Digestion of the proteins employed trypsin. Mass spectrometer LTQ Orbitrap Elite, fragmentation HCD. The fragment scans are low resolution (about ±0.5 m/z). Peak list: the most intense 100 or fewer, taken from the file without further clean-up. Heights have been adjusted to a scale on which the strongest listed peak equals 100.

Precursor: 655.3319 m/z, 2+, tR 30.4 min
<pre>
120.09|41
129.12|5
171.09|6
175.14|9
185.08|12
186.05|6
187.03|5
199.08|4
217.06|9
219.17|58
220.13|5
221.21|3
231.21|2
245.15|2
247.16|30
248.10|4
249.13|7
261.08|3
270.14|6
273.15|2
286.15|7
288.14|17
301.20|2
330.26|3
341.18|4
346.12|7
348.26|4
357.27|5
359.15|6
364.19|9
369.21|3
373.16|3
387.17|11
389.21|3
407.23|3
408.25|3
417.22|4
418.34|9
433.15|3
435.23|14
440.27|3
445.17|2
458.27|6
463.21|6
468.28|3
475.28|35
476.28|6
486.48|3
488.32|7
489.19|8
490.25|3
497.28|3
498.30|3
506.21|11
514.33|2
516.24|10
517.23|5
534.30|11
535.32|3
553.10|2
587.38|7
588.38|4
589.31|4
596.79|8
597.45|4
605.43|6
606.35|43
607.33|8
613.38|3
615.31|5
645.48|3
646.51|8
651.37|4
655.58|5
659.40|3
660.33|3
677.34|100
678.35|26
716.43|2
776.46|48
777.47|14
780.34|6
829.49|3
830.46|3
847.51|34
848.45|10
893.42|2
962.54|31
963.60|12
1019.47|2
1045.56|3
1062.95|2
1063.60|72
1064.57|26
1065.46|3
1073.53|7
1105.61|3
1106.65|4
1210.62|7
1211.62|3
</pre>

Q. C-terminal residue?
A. R, that is, arginine.

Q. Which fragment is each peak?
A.
immonium F: 120.09
y_1: 175.14
a_2: 219.17
b_2: 247.16
b_3-H2O: 330.26
b_3: 348.26
y_4: 418.34
a_4: 435.23
b_4-H2O: 445.17
y_5-NH3: 458.27
b_4: 463.21
y_5: 475.28
y_5 iso1: 476.28
a_5: 506.21
b_5-H2O: 516.24
b_5: 534.30
b_5 iso1: 535.32
y_6: 606.35
y_6 iso1: 607.33
b_6-H2O: 615.31
y_7-H2O: 659.40
y_7-NH3: 660.33
y_7: 677.34
y_7 iso1: 678.35
y_8: 776.46
y_8 iso1: 777.47
y_9-H2O: 829.49
y_9: 847.51
y_9 iso1: 848.45
y_10: 962.54
y_10 iso1: 963.60
y_11-H2O: 1045.56
y_11: 1063.60
y_11 iso1: 1064.57
y_12: 1210.62
y_12 iso1: 1211.62

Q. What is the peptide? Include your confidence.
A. VFTDAVAMGGSVR (prob. 99%)

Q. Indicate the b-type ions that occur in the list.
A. b2, b3, b4 and b5.

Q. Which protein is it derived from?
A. Aspartate--tRNA ligase (aspS, B8I3F1, Ruminiclostridium cellulolyticum), residues 317 to 329.